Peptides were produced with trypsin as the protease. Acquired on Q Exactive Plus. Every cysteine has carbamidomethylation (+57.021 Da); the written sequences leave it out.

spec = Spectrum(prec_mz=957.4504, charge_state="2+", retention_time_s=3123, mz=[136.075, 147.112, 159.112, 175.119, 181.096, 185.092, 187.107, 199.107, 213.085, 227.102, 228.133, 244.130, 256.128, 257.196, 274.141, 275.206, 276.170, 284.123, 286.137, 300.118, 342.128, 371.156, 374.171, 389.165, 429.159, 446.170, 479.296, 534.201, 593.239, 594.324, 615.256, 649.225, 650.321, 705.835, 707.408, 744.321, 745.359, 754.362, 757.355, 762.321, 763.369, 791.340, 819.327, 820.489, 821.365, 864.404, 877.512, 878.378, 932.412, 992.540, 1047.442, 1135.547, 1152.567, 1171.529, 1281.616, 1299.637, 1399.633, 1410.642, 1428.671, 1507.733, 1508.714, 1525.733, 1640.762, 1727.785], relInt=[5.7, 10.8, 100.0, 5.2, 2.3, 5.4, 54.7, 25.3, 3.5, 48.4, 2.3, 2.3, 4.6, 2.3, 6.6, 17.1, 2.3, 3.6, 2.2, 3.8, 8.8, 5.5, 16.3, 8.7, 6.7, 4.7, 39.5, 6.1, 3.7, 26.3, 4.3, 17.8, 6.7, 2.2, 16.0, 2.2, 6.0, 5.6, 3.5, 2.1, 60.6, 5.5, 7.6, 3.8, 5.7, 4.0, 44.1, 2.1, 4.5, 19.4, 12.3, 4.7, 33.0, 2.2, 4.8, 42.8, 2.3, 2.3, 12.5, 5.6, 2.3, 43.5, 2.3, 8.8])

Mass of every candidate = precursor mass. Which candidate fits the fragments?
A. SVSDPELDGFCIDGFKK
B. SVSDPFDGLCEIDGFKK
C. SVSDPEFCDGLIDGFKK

(C)

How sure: near certain, 99%
Interpreted peaks:
* 147.112 = y1
* 159.112 = a2
* 185.092 = int. DP-28
* 187.107 = b2
* 199.107 = int. PE-28
* 213.085 = int. DP
* 227.102 = int. PE
* 256.128 = b3-18
* 257.196 = y2-18
* 274.141 = b3
* 275.206 = y2
* 276.170 = int. FK
* 286.137 = int. DGL
* 300.118 = int. SDP
* 342.128 = int. DPE
* 371.156 = b4-18
* 374.171 = int. PEF
* 389.165 = b4
* 429.159 = int. SDPE
* 446.170 = int. CDGL
* 479.296 = y4
* 534.201 = int. PEFC
* 594.324 = y5
* 615.256 = b6
* 649.225 = int. PEFCD
* 650.321 = y11^2+
* 705.835 = y12-18^2+
* 707.408 = y6
* 744.321 = b7-18
* 754.362 = y13-18^2+
* 762.321 = b7
* 763.369 = y13^2+
* 820.489 = y7
* 864.404 = y15^2+
* 877.512 = y8
* 992.540 = y9
* 1135.547 = y10-17
* 1152.567 = y10
* 1281.616 = y11-18
* 1299.637 = y11
* 1428.671 = y12
* 1507.733 = y13-18
* 1508.714 = y13-17
* 1525.733 = y13
* 1640.762 = y14
* 1727.785 = y15